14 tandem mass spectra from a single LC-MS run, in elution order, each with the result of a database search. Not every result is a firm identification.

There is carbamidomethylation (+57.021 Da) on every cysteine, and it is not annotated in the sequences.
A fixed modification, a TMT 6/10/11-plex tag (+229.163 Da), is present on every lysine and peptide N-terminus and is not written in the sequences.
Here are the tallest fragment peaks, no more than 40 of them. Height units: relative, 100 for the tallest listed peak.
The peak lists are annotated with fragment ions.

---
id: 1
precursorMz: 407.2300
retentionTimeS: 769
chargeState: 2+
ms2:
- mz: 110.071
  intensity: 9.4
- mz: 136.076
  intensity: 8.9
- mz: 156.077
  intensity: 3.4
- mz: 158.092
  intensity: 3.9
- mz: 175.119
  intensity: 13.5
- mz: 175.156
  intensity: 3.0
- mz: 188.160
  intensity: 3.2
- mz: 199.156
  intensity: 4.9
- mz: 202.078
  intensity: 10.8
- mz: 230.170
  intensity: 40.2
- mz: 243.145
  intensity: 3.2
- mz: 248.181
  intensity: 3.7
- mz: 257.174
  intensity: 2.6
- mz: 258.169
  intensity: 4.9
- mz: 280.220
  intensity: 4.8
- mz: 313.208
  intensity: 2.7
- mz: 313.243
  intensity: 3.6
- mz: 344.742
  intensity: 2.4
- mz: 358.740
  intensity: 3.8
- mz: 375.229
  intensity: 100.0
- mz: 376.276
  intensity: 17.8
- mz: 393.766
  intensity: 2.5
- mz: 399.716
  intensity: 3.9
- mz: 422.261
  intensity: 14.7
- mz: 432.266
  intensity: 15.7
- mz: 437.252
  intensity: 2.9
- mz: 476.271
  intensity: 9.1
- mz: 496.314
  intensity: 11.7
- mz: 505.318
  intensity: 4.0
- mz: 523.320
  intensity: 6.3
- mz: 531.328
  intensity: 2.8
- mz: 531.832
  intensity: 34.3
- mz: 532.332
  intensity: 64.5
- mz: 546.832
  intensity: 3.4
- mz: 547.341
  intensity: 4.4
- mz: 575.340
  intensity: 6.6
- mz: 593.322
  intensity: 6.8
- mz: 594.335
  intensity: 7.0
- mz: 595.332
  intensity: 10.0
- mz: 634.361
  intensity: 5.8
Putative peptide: unassigned

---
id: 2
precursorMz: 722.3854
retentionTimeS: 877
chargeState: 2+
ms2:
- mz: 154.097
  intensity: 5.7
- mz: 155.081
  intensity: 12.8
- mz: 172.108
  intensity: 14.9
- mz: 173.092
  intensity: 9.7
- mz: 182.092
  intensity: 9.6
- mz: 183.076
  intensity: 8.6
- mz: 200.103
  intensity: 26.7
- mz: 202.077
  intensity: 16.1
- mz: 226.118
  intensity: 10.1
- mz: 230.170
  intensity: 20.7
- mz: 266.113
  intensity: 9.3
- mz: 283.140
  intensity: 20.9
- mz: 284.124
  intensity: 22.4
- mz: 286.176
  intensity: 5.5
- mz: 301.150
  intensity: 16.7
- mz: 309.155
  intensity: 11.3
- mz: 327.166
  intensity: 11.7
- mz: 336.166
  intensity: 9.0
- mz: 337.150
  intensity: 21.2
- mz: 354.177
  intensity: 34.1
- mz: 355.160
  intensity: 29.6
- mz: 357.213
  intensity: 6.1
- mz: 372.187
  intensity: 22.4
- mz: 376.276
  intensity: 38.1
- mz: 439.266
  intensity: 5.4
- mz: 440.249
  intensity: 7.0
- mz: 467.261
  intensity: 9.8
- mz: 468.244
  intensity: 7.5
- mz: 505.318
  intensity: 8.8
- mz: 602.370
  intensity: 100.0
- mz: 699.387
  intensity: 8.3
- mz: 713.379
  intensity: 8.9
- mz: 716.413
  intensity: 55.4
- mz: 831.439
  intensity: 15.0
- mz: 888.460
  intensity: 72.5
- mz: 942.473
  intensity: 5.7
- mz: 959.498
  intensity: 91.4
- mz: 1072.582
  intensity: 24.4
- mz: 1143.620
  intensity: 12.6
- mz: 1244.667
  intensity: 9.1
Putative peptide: unassigned

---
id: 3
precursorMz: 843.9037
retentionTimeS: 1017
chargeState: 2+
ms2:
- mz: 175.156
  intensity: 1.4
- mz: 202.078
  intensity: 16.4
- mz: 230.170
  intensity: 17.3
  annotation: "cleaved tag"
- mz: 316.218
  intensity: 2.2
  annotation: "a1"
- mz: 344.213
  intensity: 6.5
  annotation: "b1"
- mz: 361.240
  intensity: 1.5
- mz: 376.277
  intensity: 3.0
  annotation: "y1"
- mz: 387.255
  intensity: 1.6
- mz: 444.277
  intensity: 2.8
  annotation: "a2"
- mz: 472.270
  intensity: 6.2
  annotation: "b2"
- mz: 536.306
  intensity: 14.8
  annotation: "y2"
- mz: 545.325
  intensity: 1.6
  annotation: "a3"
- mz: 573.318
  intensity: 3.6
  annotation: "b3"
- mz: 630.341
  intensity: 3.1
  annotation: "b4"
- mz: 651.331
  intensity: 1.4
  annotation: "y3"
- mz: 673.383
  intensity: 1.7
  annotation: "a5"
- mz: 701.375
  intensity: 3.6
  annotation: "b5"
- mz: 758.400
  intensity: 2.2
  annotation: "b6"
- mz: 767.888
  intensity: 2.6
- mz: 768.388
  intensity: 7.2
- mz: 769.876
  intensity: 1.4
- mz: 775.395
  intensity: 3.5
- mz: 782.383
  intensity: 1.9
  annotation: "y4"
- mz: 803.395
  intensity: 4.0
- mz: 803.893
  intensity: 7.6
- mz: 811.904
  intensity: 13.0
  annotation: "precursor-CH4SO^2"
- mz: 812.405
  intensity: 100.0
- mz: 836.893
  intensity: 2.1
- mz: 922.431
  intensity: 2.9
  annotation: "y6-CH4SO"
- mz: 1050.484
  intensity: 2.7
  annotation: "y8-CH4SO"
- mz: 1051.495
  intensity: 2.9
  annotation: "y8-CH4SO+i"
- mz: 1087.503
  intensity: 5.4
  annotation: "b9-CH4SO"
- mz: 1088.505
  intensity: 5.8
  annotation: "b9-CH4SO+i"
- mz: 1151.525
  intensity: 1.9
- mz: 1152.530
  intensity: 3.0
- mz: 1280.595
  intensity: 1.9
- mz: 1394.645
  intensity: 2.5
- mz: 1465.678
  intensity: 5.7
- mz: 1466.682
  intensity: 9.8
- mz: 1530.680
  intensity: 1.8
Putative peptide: NQTGAGM[+15.9949]MDCK
Assignment confidence: 0.85
Alternatives: NQTGAGMM[+15.9949]DCK (confidence 0.10)
The peaks do not settle the modification site.
Theoretical neutral mass: 1685.7941 Da
Order not fixed by the main ion series: none

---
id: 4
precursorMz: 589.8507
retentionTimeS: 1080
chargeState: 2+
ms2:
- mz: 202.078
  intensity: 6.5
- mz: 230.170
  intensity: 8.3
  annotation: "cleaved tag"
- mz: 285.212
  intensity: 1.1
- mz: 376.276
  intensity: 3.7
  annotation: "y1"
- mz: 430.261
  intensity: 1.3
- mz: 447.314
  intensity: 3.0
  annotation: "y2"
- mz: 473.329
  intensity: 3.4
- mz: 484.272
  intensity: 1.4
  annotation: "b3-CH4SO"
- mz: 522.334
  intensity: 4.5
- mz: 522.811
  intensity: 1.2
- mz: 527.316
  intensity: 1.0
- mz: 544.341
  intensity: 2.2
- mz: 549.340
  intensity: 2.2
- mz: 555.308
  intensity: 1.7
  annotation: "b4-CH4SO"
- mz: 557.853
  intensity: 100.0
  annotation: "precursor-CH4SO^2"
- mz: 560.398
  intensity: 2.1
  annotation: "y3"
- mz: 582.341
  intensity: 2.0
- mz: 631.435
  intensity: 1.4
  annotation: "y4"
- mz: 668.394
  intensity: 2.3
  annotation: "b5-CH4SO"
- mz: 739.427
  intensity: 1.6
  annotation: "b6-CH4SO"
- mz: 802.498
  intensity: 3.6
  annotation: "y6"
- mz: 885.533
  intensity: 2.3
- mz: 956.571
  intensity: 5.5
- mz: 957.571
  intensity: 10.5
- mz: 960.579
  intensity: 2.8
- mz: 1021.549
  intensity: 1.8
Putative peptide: M[+15.9949]GNALAK
Assignment confidence: 0.90
Theoretical neutral mass: 1177.6895 Da
Order not fixed by the main ion series: G2-N3

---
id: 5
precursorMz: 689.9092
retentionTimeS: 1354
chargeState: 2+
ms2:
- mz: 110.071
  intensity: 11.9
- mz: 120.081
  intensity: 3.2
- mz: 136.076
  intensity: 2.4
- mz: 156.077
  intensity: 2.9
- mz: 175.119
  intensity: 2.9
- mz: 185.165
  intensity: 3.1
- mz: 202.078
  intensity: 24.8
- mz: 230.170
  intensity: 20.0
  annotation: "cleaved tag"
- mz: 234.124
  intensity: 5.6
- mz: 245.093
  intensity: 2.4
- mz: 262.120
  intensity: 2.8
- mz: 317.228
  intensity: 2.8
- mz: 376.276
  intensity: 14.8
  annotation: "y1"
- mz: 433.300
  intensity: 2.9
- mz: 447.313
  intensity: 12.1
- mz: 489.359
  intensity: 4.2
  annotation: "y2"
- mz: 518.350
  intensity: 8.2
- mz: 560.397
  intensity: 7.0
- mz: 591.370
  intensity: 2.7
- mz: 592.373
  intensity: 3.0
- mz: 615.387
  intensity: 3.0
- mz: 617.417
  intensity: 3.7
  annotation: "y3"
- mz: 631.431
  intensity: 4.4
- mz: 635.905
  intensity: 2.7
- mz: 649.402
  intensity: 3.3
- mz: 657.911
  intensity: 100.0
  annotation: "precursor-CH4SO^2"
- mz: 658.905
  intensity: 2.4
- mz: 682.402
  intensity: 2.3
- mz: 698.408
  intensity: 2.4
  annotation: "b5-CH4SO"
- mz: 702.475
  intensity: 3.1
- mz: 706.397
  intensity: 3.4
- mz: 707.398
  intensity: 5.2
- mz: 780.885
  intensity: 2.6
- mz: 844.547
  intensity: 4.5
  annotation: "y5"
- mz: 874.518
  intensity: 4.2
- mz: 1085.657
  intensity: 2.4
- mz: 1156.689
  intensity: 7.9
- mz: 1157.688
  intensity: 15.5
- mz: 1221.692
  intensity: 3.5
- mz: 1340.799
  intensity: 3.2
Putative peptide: GM[+15.9949]TQVQLK
Assignment confidence: 0.70

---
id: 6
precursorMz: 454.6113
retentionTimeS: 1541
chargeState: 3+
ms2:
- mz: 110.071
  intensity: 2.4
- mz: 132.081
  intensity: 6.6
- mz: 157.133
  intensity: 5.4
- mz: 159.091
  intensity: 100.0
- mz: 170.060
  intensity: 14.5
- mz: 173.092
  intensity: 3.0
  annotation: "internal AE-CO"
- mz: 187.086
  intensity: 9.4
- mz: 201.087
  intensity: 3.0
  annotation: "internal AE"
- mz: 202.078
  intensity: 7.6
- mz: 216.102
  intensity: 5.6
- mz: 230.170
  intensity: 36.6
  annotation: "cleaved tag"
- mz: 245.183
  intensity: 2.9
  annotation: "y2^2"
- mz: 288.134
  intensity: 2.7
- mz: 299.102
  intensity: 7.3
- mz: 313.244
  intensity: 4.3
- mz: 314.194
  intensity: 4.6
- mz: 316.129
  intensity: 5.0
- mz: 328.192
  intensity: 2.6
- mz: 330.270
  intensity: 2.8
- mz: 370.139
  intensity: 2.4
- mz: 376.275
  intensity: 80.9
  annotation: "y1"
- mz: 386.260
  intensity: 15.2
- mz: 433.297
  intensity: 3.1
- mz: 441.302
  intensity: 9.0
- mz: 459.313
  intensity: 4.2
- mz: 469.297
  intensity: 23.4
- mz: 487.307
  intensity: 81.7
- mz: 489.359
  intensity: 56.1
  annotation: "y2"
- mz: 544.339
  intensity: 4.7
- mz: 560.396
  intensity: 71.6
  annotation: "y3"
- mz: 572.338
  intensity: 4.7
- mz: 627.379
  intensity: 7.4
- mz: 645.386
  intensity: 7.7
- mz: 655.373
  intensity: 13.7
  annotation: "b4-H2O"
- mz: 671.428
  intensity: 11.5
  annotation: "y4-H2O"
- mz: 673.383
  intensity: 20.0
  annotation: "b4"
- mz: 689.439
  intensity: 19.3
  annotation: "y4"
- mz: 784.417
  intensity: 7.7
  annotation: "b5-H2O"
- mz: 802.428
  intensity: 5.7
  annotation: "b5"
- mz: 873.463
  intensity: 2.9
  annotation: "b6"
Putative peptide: IMQAEALK
Assignment confidence: 0.45

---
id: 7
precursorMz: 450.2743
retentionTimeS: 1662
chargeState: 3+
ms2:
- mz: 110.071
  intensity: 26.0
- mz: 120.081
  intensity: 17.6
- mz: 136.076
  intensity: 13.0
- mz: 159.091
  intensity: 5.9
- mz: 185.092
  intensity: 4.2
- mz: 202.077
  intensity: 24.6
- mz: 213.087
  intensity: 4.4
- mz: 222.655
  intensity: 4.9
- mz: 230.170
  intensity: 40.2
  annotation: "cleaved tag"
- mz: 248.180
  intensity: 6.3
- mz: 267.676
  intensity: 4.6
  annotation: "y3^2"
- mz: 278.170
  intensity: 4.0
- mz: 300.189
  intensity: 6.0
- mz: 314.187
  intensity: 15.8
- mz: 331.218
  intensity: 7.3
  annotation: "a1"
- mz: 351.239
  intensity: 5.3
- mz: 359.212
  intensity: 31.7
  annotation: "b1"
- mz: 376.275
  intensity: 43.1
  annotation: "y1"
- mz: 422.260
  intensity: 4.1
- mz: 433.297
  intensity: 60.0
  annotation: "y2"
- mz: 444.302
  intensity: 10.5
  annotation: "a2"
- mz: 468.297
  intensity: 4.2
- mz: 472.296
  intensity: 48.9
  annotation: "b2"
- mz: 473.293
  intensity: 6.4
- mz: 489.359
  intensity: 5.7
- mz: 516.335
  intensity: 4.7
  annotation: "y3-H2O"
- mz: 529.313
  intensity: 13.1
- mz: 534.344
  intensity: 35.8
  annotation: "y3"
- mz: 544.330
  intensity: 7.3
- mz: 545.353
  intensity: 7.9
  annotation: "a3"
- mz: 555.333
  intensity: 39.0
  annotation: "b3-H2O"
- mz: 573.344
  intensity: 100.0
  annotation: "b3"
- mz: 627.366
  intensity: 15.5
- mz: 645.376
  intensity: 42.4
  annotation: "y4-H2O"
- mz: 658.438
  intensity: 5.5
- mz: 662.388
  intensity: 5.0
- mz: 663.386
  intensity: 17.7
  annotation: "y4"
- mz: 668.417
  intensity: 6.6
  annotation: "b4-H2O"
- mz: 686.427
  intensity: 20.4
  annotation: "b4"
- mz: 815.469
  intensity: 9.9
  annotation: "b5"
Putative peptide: EITIETGK
Assignment confidence: 0.98
Theoretical neutral mass: 1347.8015 Da
Order not fixed by the main ion series: none

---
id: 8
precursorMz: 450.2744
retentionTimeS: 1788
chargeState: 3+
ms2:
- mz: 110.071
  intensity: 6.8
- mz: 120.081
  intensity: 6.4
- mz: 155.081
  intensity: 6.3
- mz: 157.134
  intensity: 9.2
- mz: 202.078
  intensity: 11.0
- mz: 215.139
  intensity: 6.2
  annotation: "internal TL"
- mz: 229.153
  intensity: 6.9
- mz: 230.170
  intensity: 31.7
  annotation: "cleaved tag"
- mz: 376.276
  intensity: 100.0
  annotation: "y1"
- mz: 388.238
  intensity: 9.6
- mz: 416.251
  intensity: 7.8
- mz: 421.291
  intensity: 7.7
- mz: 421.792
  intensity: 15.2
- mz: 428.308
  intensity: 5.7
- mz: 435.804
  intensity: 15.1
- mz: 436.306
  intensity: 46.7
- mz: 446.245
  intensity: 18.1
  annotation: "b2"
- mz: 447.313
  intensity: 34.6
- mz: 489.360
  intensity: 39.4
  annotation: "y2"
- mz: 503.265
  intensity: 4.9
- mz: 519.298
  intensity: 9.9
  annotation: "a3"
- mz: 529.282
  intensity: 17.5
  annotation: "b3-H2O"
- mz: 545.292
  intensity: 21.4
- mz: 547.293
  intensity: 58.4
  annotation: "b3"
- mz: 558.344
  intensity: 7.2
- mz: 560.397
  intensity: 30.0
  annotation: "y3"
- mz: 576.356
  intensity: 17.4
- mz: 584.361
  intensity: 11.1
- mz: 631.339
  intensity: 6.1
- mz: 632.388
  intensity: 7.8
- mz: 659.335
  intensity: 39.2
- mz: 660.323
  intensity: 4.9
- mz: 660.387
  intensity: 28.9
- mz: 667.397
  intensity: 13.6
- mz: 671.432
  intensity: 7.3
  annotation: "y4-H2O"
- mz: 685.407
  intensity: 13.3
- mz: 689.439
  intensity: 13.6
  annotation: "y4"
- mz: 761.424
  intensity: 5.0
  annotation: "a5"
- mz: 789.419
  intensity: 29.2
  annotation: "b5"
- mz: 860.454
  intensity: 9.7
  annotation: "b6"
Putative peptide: SETLEALK
Assignment confidence: 0.98
Theoretical neutral mass: 1347.8015 Da
Order not fixed by the main ion series: S1-E2

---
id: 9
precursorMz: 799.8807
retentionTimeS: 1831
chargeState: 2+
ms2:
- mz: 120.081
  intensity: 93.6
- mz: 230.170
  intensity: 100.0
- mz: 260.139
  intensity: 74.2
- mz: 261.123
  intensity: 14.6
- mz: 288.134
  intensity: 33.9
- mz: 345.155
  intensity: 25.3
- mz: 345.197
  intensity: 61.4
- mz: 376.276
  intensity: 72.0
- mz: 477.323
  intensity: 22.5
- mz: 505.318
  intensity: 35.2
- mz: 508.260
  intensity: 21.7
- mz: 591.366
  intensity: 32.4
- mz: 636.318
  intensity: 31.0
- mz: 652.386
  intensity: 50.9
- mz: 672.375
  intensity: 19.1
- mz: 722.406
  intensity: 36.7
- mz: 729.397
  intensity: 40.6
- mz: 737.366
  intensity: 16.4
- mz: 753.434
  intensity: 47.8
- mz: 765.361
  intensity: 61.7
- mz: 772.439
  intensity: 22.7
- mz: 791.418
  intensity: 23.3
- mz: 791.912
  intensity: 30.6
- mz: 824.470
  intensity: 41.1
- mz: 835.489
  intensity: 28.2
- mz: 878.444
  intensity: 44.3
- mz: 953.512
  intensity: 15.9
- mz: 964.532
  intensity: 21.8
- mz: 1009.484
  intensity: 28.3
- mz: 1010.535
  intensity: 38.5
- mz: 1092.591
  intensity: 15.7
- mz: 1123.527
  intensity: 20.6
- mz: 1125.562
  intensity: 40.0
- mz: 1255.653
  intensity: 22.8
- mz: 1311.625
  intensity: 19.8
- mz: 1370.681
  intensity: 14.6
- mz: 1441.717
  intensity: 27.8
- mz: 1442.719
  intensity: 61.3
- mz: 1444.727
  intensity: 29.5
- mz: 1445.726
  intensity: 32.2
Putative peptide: unknown

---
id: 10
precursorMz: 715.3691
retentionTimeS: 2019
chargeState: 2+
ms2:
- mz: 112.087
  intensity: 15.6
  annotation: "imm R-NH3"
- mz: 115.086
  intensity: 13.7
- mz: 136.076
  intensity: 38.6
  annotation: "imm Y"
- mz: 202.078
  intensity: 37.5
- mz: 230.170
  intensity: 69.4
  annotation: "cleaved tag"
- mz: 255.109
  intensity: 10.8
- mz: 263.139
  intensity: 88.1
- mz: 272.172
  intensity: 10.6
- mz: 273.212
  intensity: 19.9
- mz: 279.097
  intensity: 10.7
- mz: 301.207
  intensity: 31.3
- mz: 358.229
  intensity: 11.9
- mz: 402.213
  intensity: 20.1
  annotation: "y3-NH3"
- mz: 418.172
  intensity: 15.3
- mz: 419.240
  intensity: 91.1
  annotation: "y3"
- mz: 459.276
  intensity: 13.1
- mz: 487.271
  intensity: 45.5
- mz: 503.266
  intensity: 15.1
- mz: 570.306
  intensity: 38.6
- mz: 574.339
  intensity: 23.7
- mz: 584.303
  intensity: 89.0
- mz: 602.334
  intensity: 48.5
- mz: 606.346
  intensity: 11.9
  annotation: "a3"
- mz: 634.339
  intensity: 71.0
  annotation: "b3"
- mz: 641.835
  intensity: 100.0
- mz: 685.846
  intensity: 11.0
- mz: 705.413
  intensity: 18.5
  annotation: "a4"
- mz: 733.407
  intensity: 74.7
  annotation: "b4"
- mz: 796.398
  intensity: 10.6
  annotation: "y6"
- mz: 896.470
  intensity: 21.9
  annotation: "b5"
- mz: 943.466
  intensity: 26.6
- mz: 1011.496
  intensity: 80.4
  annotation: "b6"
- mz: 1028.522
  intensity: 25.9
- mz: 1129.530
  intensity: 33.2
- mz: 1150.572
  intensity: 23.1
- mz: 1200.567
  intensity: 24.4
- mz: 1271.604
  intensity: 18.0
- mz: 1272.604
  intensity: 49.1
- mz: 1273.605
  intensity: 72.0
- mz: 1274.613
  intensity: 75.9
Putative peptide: FQEVYDPFR
Assignment confidence: 0.40

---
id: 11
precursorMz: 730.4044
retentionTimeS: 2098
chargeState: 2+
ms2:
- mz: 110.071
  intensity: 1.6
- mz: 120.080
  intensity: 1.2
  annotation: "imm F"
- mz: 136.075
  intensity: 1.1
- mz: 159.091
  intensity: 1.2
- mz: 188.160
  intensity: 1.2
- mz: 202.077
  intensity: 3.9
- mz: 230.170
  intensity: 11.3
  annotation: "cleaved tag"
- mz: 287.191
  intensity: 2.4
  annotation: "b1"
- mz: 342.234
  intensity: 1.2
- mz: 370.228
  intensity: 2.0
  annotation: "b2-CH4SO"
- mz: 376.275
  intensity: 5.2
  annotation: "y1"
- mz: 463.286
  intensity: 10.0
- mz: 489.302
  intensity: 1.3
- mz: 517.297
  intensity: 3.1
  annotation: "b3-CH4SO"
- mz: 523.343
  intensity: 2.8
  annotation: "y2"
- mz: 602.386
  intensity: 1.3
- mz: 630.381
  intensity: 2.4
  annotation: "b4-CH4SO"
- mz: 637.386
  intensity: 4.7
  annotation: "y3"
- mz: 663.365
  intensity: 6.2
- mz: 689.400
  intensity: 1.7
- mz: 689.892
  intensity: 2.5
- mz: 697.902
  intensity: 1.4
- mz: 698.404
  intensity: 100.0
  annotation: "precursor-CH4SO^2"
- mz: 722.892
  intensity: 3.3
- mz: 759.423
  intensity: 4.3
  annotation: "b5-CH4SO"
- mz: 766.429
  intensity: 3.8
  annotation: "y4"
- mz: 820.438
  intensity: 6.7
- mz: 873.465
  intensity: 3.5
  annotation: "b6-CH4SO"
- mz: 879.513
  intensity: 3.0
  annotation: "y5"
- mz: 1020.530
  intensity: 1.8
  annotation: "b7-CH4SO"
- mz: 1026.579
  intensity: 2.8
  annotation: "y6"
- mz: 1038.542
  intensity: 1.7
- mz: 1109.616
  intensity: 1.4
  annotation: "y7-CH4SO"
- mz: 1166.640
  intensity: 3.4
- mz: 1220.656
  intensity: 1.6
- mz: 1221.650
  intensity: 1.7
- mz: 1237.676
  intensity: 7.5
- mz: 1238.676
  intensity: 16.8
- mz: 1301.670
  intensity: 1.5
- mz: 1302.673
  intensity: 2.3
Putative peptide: GM[+15.9949]FLENFK
Assignment confidence: 0.90
Theoretical neutral mass: 1458.7947 Da
Order not fixed by the main ion series: none

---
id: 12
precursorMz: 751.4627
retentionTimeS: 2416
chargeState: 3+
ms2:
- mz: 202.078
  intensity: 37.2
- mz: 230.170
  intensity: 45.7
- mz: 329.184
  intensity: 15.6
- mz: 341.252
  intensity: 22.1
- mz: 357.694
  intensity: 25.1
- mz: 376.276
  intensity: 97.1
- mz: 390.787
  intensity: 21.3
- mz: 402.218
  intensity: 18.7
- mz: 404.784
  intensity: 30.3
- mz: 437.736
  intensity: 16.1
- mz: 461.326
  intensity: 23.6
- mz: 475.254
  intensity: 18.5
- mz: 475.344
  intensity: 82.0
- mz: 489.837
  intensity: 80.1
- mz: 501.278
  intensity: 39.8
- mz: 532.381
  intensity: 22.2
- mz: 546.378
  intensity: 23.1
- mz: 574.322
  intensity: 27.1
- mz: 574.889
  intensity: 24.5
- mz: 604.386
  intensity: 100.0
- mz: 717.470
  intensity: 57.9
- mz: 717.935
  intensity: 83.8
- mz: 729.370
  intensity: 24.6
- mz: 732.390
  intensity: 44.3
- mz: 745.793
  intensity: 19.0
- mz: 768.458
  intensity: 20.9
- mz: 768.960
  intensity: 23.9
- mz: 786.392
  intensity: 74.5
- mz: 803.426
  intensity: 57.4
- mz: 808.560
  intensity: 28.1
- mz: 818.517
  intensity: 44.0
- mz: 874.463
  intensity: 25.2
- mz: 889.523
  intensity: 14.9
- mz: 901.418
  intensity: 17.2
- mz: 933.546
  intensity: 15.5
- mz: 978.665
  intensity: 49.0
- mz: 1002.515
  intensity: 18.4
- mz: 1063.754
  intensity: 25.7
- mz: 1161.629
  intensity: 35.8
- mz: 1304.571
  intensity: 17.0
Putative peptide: no reliable match
Seems to contain ions of: NMVTGAAQMDGAILVCAATDGPMPQTR (4+, m/z 752.12): b2 475.254, y4 501.278, b3 574.322, y6 729.370, b5 732.390, y7 786.392, b6 803.426, b7 874.463, y8 901.418, y12 1304.571

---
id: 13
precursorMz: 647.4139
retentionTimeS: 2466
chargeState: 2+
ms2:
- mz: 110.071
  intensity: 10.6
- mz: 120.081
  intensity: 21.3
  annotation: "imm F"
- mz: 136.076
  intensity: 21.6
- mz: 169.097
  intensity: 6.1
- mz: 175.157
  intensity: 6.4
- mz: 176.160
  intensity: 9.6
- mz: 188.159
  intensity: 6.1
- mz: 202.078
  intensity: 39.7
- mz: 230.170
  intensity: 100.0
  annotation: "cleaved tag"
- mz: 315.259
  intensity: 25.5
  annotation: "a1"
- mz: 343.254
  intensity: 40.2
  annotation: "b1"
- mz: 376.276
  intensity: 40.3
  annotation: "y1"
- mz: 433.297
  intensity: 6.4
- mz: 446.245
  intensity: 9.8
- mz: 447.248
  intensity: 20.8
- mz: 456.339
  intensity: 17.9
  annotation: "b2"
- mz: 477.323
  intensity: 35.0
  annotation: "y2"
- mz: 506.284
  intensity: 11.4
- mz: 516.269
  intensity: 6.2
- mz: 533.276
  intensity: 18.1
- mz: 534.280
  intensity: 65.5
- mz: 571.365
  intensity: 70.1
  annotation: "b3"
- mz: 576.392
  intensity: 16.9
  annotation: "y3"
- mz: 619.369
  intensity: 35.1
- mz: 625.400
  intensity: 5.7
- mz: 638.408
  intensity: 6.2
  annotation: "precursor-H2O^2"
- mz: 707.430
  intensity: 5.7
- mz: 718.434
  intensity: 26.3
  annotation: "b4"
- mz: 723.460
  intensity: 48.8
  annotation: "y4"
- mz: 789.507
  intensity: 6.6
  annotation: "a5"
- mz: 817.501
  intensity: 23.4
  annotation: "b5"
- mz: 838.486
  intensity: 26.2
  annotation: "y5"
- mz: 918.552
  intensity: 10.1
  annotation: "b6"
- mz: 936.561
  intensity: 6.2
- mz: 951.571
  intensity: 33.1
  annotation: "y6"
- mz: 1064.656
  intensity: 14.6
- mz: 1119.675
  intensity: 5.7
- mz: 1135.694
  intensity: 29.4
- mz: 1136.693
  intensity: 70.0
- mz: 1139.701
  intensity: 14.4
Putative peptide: LLDFVTK
Assignment confidence: 0.95
Theoretical neutral mass: 1292.8110 Da
Order not fixed by the main ion series: none

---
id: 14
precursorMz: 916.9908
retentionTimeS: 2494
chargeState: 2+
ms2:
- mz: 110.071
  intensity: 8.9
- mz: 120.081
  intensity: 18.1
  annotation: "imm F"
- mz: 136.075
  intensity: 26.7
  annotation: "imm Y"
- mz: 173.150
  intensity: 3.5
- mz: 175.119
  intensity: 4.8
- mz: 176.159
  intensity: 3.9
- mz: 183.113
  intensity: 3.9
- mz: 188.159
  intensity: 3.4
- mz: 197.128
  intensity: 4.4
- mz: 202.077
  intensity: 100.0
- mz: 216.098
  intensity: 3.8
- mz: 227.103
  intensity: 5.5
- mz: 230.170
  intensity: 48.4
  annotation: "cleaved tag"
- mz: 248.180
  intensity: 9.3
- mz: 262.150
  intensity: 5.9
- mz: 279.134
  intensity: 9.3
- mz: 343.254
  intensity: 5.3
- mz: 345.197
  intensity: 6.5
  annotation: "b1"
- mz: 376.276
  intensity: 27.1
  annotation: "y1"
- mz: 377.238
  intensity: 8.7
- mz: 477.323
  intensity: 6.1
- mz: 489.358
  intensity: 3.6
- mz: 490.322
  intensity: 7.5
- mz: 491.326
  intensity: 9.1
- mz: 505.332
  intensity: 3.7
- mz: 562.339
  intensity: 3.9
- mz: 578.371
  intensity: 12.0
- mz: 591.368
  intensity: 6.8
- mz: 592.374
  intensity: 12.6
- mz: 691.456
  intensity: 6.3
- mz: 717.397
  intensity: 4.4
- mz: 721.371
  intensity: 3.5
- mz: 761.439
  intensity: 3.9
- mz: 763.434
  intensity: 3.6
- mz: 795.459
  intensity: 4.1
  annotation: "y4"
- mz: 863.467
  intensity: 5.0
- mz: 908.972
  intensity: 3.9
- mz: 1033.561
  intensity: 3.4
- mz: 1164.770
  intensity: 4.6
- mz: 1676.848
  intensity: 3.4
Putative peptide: DWNFFVQYQK
Assignment confidence: 0.35

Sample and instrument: The sample was prepared from Chryseobacterium sp. P567. A doxycycline-degrading bacterium, Chryseobacterium sp. WX1, was studied to understand the molecular basis of doxycycline degradation. Cells were grown in triplicate in degradation medium with or without doxycycline (50 mg/L) for 24 h, and proteomes were compared by TMT-labelled quantitative proteomics, with the pooled TMT sample fractionated into 14 runs. Conditions of this sample: strain: WX1; material: cells; time: 24 h; medium: doxycycline degradation medium. The protease here was trypsin. The fragmentation method was HCD, and the measurements were made on Orbitrap Exploris 480.